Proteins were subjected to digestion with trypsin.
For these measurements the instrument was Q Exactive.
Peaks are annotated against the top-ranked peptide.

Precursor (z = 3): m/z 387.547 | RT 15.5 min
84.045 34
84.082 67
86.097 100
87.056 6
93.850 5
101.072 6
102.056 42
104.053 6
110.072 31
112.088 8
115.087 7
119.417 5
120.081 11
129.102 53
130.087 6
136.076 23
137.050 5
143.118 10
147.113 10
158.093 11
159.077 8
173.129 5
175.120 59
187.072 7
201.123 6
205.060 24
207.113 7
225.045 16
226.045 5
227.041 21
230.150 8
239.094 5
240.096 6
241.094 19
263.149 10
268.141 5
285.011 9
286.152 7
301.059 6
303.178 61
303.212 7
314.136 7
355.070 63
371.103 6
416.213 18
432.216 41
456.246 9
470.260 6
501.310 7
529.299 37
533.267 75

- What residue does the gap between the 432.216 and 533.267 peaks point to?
  Delta = 101.051; match: threonine (T) (residue mass 101.048).

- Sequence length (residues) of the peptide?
  A total of 11 residues.

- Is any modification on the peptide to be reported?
  None.

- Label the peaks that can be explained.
  84.045 immonium E-H2O, 84.082 immonium K-NH3, 86.097 immonium L/I, 102.056 immonium E, 112.088 immonium R-NH3, 158.093 y1-NH3, 159.077 int(AD-CO), 173.129 int(VT-CO), 175.120 y1, 187.072 int(AD), 201.123 int(VT), 230.150 b2, 286.152 y3-NH3, 303.178 y3, 416.213 b4, 432.216 y4, 529.299 b5, 533.267 y5

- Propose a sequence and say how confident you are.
  TKADIVTEGAR
Estimated confidence: 99%